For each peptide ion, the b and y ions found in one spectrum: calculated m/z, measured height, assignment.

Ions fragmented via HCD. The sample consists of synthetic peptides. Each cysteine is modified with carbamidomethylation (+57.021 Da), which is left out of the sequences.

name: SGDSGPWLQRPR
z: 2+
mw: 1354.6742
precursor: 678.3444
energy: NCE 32
mz: [145.061, 175.119, 260.088, 272.172, 347.120, 404.141, 428.273, 476.777, 505.288, 548.804, 556.331, 606.318, 687.273, 800.357, 952.548, 1009.569, 1084.517, 1181.570]
ab: [30, 50, 60, 110, 10, 20, 20, 70, 70, 999, 30, 40, 10, 10, 20, 20, 50, 10]
ion: ["b2", "y1", "b3", "y2", "b4", "b5", "y3", "y7++", "y8++", "y9++", "y4", "y10++", "b7", "b8", "y7", "y8", "b10", "b11"]

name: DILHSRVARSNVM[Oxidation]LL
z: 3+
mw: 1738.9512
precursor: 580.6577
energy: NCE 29
mz: [132.102, 229.118, 245.186, 342.202, 361.701, 392.221, 479.261, 524.804, 625.342, 631.356, 674.876, 699.885, 748.394, 756.427, 804.936]
ab: [200, 130, 190, 10, 20, 10, 10, 10, 110, 60, 370, 240, 999, 400, 320]
ion: ["y1", "b2", "y2", "b3", "b6++", "y3", "b4", "b9++", "b11++", "y11++", "b12++", "y12++", "b13++", "y13++", "b14++"]

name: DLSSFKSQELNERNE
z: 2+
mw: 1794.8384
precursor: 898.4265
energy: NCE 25
mz: [229.118, 262.103, 316.150, 403.182, 418.204, 547.247, 550.251, 623.805, 661.290, 678.346, 697.339, 740.855, 765.378, 767.878, 774.374, 784.371, 824.900, 840.913, 893.436, 903.417, 1022.479, 1031.475, 1118.507, 1135.563, 1246.602, 1249.606, 1378.649, 1393.671, 1480.703, 1567.735]
ab: [230, 30, 140, 100, 350, 160, 170, 370, 320, 80, 320, 440, 170, 290, 310, 849, 320, 969, 110, 290, 130, 250, 999, 70, 300, 40, 70, 80, 50, 40]
ion: ["b2", "y2", "b3", "b4", "y3", "y4", "b5", "y10++", "y5", "b6", "y11++", "y12++", "b7", "b13++", "y6", "y13++", "b14++", "y14++", "b8", "y7", "b9", "y8", "y9", "b10", "y10", "b11", "b12", "y11", "y12", "y13"]

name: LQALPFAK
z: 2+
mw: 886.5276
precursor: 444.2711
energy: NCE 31
mz: [147.113, 218.150, 231.639, 242.150, 313.187, 365.218, 387.729, 462.271, 575.355, 646.392, 774.451]
ab: [60, 190, 20, 230, 140, 90, 10, 999, 110, 490, 80]
ion: ["y1", "y2", "y4++", "b2", "b3", "y3", "y7++", "y4", "y5", "y6", "y7"]

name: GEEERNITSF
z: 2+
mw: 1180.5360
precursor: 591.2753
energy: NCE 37
mz: [166.086, 187.071, 253.118, 316.114, 354.166, 358.154, 465.220, 601.258, 715.301, 737.394, 828.385, 866.437, 929.432, 995.479, 1016.464]
ab: [999, 260, 659, 30, 30, 20, 30, 210, 689, 70, 280, 110, 250, 170, 110]
ion: ["y1", "b2", "y2", "b3", "y3", "b6++", "b8++", "b5", "b6", "y6", "b7", "y7", "b8", "y8", "b9"]

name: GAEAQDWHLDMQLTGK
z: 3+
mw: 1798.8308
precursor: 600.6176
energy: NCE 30
mz: [129.066, 147.113, 204.134, 258.108, 305.182, 329.146, 418.266, 457.204, 521.771, 546.325, 614.811, 672.324, 677.365, 736.354, 771.872, 792.392, 836.393, 905.476, 1042.535, 1228.614, 1254.521, 1343.641]
ab: [629, 130, 300, 250, 380, 80, 180, 10, 380, 70, 370, 390, 190, 270, 999, 320, 569, 450, 310, 60, 40, 50]
ion: ["b2", "y1", "y2", "b3", "y3", "b4", "y4", "b5", "y9++", "y5", "y10++", "y11++", "y6", "y12++", "y13++", "y7", "y14++", "y8", "y9", "y10", "b11", "y11"]

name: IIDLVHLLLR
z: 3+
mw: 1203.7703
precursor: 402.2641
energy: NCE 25
mz: [175.119, 227.175, 288.203, 326.219, 342.202, 375.753, 401.287, 432.295, 489.808, 514.371, 546.350, 651.430, 691.414, 750.498, 804.498, 863.583, 978.609]
ab: [80, 80, 30, 390, 90, 200, 100, 180, 999, 240, 649, 460, 40, 140, 20, 20, 20]
ion: ["y1", "b2", "y2", "y5++", "b3", "y6++", "y3", "y7++", "y8++", "y4", "y9++", "y5", "b6", "y6", "b7", "y7", "y8"]

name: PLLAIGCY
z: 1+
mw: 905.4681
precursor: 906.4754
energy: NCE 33
mz: [211.144, 324.228, 342.112, 395.265, 399.133, 508.349, 512.217, 565.371, 583.254, 696.339, 725.401]
ab: [390, 589, 120, 999, 90, 140, 60, 40, 50, 20, 20]
ion: ["b2", "b3", "y2", "b4", "y3", "b5", "y4", "b6", "y5", "y6", "b7"]

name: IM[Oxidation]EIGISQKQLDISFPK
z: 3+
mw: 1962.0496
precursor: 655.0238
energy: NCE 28
mz: [147.113, 244.166, 261.127, 390.169, 391.234, 478.266, 503.253, 538.311, 560.275, 572.805, 591.350, 602.340, 645.856, 673.359, 686.861, 702.398, 706.377, 730.909, 760.391, 787.451, 819.461, 851.972, 888.450, 925.490, 947.520, 1075.615, 1144.603, 1203.673, 1290.705, 1460.811]
ab: [44, 505, 373, 318, 77, 110, 77, 66, 77, 33, 165, 22, 198, 66, 33, 66, 143, 571, 22, 362, 165, 999, 22, 472, 176, 66, 11, 11, 66, 33]
ion: ["y1", "y2", "b2", "b3", "y3", "y4", "b4", "y9++", "b5", "b10++", "y5", "y10++", "y11++", "b6", "b12++", "y12++", "y6", "y13++", "b7", "y14++", "y7", "y15++", "b8", "y16++", "y8", "y9", "b10", "y10", "y11", "y13"]

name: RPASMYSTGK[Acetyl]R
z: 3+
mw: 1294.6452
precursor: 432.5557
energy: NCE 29
mz: [175.119, 252.150, 254.161, 295.666, 325.198, 345.224, 397.187, 402.246, 412.230, 447.711, 503.294, 543.271, 590.326, 706.334, 753.389, 793.366]
ab: [200, 60, 10, 10, 40, 80, 10, 460, 420, 40, 420, 999, 739, 210, 220, 50]
ion: ["y1", "y4++", "b2", "y5++", "b3", "y2", "b7++", "y3", "b4", "b8++", "y4", "b5", "y5", "b6", "y6", "b7"]

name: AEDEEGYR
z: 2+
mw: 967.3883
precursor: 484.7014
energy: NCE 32
mz: [175.119, 201.087, 316.114, 395.204, 445.157, 524.246, 653.289, 768.316, 897.358]
ab: [140, 300, 100, 320, 40, 290, 260, 999, 110]
ion: ["y1", "b2", "b3", "y3", "b4", "y4", "y5", "y6", "y7"]